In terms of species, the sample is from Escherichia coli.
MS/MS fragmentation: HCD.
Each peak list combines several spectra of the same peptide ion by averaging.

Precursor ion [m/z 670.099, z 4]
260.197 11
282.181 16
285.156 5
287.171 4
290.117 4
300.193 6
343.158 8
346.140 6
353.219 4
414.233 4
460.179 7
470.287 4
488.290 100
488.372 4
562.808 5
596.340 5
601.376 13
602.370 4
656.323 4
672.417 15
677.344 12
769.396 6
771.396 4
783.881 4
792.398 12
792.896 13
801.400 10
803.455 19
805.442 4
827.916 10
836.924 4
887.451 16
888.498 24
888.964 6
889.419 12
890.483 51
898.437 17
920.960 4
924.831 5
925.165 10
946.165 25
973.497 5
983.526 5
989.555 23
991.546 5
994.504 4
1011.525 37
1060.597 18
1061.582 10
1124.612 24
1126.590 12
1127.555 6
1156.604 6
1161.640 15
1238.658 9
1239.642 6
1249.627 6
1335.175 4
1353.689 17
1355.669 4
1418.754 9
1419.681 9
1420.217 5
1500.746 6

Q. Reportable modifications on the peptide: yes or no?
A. Yes. What should be reported: oxidation on M18.

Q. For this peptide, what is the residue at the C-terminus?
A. The residue is lysine (K).

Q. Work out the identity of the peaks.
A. 260.197 (y2), 488.290 (y4), 601.376 (y5), 672.417 (y6), 890.483 (y16^2), 285.156 (b3), 656.323 (b6), 769.396 (b7), 898.437 (b8), 1011.525 (b9), 1124.612 (b10), 562.808 (b10^2), 1238.658 (b11), 1353.689 (b12), 677.344 (b12^2), 1500.746 (b13), 801.400 (b14^2), 836.924 (b15^2), 470.287 (y4-H2O), 994.504 (b9-NH3), 792.398 (b14-H2O^2), 792.896 (b14-NH3^2), 827.916 (b15-H2O^2), 920.960 (b17-H2O^2), 983.526 (a9), 282.181 (internal AIP), 343.158 (internal IND), 602.370 (y5 isotope), 1239.642 (b11 isotope)

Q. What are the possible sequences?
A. NLGFSHLEIINDFTAVSM[Oxidation]AIPMLK (firm)

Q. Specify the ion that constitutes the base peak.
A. The peak at m/z 488.290 is y4: the last 4 residues (PMLK), charge 1+.

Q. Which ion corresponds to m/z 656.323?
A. That's b6 at m/z 656.323, in other words the first 6 residues (NLGFSH), charge 1+.

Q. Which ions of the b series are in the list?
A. b3, b6, b7, b8, b9, b10, b11, b12, b13, b14 and b15.

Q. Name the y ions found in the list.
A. y2, y4, y5, y6 and y16.